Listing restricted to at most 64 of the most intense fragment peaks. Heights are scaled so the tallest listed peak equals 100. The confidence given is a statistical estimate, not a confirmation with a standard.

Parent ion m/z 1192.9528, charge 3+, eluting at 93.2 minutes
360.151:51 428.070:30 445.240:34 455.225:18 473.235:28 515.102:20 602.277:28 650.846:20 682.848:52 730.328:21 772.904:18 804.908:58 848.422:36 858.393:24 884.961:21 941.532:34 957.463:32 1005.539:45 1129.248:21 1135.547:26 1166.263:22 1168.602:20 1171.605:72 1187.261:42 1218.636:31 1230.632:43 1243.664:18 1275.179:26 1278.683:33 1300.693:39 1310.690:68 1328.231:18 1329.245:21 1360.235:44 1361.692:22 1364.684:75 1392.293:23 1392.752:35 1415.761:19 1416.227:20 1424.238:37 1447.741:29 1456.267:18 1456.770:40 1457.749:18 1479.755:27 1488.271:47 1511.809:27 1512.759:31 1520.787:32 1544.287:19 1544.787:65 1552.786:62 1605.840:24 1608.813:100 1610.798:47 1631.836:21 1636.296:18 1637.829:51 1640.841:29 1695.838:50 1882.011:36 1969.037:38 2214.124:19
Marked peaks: 360.151: b4; 445.240: a5; 455.225: b5-H2O; 473.235: b5; 602.277: b6; 650.846: y11-CH4SO(2+); 682.848: y11(2+); 730.328: b7; 772.904: y13-CH4SO(2+); 804.908: y13(2+); 848.422: y14(2+); 858.393: b8; 884.961: b16(2+); 957.463: b9; 1005.539: y8; 1187.261: parent-NH3(3+); 1218.636: y20(2+); 1275.179: y21(2+); 1300.693: y11-CH4SO; 1310.690: y22(2+); 1328.231: y23-CH4SO(2+); 1360.235: y23(2+); 1364.684: y11; 1415.761: y24-NH3(2+); 1424.238: y24(2+); 1479.755: y25-NH3(2+); 1488.271: y25(2+); 1511.809: b14; 1544.287: y26-NH3(2+); 1544.787: y26-NH3(2+) 13C; 1552.786: y26(2+); 1608.813: y13; 1631.836: y14-CH4SO; 1640.841: b15; 1695.838: y14; 1882.011: b17; 1969.037: b18
Call: SSQGLEQQVAITRLEQISPFPFDLIM[Oxidation]REAEK
Confidence in the match: 0.99
Runners-up: nothing close
Calculated monoisotopic mass: 3575.8294 Da | Intensity explained: 64% | Bonds covered: 15 of 30 | Source protein: 2-oxoglutarate dehydrogenase-like, mitochondrial (Ogdhl, E9Q7L0) | Organism: Mus musculus | Precursor neutral mass: 3575.837 Da | Order not fixed by the main ion series: S1-G4, T12-L14, P19-F20, P21-D23, L24-K31

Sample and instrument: The specimen is from Mus musculus. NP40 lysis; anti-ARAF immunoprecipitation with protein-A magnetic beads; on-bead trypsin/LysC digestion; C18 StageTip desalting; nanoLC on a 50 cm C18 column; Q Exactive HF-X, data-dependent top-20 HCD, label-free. Recorded for this sample: strain: NRAS-mutated mouse melanoma cells; material: cultured melanoma cells; medium: HAM F-12 with 10% fetal bovine serum; extract: anti-ARAF immunoprecipitation, on-bead tryptic digest. Enzymatic digestion was performed using trypsin. These are HCD spectra acquired on Q Exactive HF-X.